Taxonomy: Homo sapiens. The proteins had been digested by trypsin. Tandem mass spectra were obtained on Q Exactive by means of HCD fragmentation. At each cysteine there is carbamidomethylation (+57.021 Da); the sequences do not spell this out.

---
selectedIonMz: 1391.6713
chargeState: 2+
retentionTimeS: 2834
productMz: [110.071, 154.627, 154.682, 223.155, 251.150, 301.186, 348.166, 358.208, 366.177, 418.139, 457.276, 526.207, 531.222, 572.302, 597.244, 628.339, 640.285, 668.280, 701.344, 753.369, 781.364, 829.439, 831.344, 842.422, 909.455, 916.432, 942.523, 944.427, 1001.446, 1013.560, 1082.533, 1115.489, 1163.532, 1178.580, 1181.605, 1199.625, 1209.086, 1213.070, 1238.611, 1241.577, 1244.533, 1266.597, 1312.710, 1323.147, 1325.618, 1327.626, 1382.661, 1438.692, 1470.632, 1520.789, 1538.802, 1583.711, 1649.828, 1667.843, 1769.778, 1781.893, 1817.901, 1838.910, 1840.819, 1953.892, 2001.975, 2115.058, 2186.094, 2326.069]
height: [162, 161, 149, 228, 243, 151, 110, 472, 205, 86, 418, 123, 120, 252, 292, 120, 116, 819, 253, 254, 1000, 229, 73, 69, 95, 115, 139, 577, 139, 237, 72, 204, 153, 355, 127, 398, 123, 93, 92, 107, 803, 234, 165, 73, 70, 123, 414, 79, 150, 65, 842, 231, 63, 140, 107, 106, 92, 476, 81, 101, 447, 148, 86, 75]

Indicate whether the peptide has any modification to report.
No modification to report.

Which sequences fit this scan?
HIDCAAIYGNEPEIGEALKEDVGPGK
Chance of being right: 99%
Other possibilities: none found

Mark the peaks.
imm H	110.071
a2	223.155
b2	251.150
y3	301.186
b3-18	348.166
y4	358.208
b3	366.177
internal DCAA	418.139
y5	457.276
b4	526.207
y6	572.302
b5	597.244
a6	640.285
b6	668.280
y7	701.344
a7	753.369
b7	781.364
y8	829.439
a8	916.432
y9	942.523
b8	944.427
b9	1001.446
y10	1013.560
b10	1115.489
b21(2+)	1163.532
y12-18	1181.605
y12	1199.625
y23(2+)	1209.086
b22(2+)	1213.070
b23(2+)	1241.577
b11	1244.533
y24(2+)	1266.597
y13	1312.710
y25(2+)	1323.147
precursor-18(2+)	1382.661
b13	1470.632
y15-18	1520.789
y15	1538.802
b14	1583.711
y16-18	1649.828
y16	1667.843
b16	1769.778
y17	1781.893
y18	1838.910
b17	1840.819
b18	1953.892
y19	2001.975
y20	2115.058
y21	2186.094
b21	2326.069

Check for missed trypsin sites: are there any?
Cleavage did not occur after K19; the total is 1.

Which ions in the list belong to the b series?
b2, b3, b4, b5, b6, b7, b8, b9, b10, b11, b13, b14, b16, b17, b18, b21, b22 and b23.